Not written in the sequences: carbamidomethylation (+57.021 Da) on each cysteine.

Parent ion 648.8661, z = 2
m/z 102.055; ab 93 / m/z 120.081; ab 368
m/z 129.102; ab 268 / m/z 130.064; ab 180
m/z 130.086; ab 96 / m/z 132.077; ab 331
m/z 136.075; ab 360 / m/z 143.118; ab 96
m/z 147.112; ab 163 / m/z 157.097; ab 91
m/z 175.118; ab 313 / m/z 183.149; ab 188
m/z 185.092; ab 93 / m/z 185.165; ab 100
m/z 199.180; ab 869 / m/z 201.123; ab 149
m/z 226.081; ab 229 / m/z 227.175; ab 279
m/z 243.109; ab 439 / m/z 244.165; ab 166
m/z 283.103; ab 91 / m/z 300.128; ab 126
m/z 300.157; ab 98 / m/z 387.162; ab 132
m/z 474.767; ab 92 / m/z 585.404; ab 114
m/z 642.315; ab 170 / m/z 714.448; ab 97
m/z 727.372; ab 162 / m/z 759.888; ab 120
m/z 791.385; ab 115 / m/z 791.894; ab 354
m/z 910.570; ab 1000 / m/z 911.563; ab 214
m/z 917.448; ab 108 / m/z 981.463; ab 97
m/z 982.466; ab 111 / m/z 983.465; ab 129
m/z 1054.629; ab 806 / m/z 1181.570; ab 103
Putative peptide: NQGSPVEVVVLR
Probability: 99%
Other possibilities: -
PTMs: none
Chemical formula: C56H97N17O18
Calculated mass: 1295.7197 Da
Bonds covered: 6 of 11
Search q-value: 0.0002
Assigned peaks:
102.055  E immonium
175.118  y1
226.081  b2-NH3
243.109  b2
283.103  b3-NH3
300.128  b3
387.162  b4
585.404  y5
714.448  y6
910.570  y8
1054.629  y10

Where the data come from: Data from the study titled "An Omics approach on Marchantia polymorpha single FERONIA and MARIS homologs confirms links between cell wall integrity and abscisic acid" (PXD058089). Source organism: Marchantia polymorpha. Recorded for this sample: run type: fraction series; material: thallus with rhizoids; pooled conditions: Tak-1, Tak-2, Mpfer-1, Mpmri-1; extract: strong cation exchange fractionation; fraction: SCX fraction 7. The protease used was trypsin. Run on Q Exactive Plus, fragmented with HCD.